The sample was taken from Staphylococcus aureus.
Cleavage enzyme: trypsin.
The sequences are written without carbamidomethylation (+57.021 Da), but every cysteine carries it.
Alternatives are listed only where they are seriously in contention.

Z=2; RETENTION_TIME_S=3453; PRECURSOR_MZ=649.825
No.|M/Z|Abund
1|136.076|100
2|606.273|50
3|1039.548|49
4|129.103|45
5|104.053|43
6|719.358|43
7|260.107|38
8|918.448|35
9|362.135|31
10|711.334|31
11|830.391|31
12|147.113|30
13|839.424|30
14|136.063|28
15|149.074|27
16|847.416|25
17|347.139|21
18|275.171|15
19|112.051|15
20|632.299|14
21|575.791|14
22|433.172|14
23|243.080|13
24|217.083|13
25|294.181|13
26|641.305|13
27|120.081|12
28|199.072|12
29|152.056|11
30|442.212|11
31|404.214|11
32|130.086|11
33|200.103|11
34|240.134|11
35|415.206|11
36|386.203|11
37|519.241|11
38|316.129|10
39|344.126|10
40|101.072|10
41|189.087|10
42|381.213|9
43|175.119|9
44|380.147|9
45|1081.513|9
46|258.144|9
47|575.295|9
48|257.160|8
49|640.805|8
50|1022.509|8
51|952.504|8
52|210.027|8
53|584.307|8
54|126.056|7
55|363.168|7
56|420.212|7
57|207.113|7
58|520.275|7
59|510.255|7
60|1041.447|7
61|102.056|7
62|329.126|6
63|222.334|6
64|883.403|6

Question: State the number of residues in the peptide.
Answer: Number of residues: 11.

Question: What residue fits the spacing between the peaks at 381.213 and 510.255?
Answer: Taking the difference yields 129.042, in agreement with glutamate (E), residue mass 129.043.

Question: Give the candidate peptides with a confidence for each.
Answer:
  MQSIKSNESFK	99%

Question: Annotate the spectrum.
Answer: 1039.548 -> y9 | 129.103 -> y1-H2O | 104.053 -> imm. M | 260.107 -> b2 | 918.448 -> b8 | 711.334 -> y6 | 147.113 -> y1 | 839.424 -> y7 | 347.139 -> b3 | 575.791 -> y10-NH3++ | 243.080 -> b2-NH3 | 294.181 -> y2 | 641.305 -> parent-NH3++ | 120.081 -> imm. F | 442.212 -> b4-H2O | 130.086 -> y1-NH3 | 101.072 -> imm. Q | 381.213 -> y3 | 575.295 -> y10-H2O++ | 1022.509 -> y9-NH3 | 952.504 -> y8 | 584.307 -> y10++ | 420.212 -> y7++ | 520.275 -> y9++ | 510.255 -> y4 | 102.056 -> imm. E | 329.126 -> b3-H2O
Likely interfering peptide: ESYAQLSDEQK, charge 2, m/z 649.30; its peaks: 217.083 -> b2 | 275.171 -> y2 | 380.147 -> b3 | 404.214 -> y3 | 519.241 -> y4 | 606.273 -> y5 | 719.358 -> y6 | 847.416 -> y7 | 1081.513 -> y9